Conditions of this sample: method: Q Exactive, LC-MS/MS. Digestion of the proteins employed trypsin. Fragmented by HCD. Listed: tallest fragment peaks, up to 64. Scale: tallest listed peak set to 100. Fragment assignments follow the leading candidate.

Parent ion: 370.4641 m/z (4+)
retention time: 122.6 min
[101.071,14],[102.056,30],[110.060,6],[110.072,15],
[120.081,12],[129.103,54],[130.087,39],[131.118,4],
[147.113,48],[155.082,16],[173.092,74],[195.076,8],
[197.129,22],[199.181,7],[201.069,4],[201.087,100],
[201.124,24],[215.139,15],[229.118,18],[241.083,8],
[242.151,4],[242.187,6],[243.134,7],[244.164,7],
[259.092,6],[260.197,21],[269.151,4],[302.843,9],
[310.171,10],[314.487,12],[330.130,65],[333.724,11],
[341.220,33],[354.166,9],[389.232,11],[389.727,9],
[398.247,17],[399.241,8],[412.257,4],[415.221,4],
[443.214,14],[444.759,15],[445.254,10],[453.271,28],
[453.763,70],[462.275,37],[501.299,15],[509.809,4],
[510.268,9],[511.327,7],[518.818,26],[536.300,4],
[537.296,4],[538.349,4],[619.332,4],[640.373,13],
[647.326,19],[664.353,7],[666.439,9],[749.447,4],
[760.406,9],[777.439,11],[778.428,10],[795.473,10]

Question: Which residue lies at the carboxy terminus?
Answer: K, that is, lysine.

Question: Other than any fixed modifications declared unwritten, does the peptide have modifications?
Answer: No modifications to list.

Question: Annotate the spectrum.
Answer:
- 147.113: y1
- 260.197: y2
- 666.439: y5
- 333.724: y5++
- 398.247: y6++
- 462.275: y7++
- 518.818: y8++
- 201.087: b2
- 330.130: b3
- 443.214: b4
- 129.103: y1-H2O
- 130.087: y1-NH3
- 242.187: y2-H2O
- 453.271: y7-H2O++
- 453.763: y7-NH3++
- 509.809: y8-H2O++
- 173.092: a2
- 415.221: a4
- 215.139: internal EL-CO
- 241.083: internal EE-H2O
- 242.151: internal LQ
- 243.134: internal EL
- 259.092: internal EE
- 101.071: immonium Q
- 102.056: immonium E
- 110.072: immonium H

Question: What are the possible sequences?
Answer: AEELLQELRHLK
Reliability: 99%

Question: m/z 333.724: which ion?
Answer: For m/z 333.724, the assignment is y5++: the last 5 residues (LRHLK), charge 2+.

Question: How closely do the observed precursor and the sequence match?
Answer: That is an error of +1.4 ppm, since the calculated m/z is 370.4636.

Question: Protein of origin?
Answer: Liprin-beta-2 (PPFIBP2, Q8ND30), residues 205 to 216.